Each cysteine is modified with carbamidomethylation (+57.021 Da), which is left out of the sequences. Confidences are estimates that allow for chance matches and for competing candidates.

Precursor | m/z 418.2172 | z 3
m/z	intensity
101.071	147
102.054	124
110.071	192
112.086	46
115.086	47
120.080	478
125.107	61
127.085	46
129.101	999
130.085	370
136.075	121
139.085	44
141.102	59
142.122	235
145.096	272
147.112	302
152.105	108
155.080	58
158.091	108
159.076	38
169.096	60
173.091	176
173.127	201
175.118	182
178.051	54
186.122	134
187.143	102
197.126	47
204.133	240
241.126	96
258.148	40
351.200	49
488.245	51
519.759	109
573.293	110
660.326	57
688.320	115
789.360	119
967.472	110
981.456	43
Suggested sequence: LTAETRTEFGK 90%
Calculated monoisotopic mass: 1251.6459 Da
Error: -12.9 ppm
Backbone bonds with an ion: 5 of 10
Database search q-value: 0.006
Species: Streptomyces coelicolor
Precursor neutral mass: 1251.630 Da
Residues the ladder does not order: L1-T2, E4-E8
Explained peaks:
  129.101 y_1-H2O
  120.080 immonium F
  130.085 y_1-NH3
  147.112 y_1
  204.133 y_2
  186.122 y_2-H2O
  102.054 immonium E
  967.472 y_8
  519.759 y_9^2
  187.143 a_2
  488.245 internal-ETRT
  351.200 y_3
  197.126 b_2-H2O
  112.086 immonium R-NH3

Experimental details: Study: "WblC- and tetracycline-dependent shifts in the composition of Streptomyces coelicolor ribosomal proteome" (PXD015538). Sample origin: Streptomyces coelicolor A3(2). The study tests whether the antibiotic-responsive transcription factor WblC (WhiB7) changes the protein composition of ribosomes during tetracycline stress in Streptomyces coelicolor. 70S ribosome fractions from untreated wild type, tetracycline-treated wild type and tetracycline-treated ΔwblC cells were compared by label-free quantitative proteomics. Sample details: strain: A3(2); material: 70S ribosome fraction; genotype: wblC deletion mutant; treatment: tetracycline; dose: 0.25 µg/ml; time: 2 h. The sample was digested using trypsin. For these measurements the instrument was Q Exactive and fragmentation was done by HCD.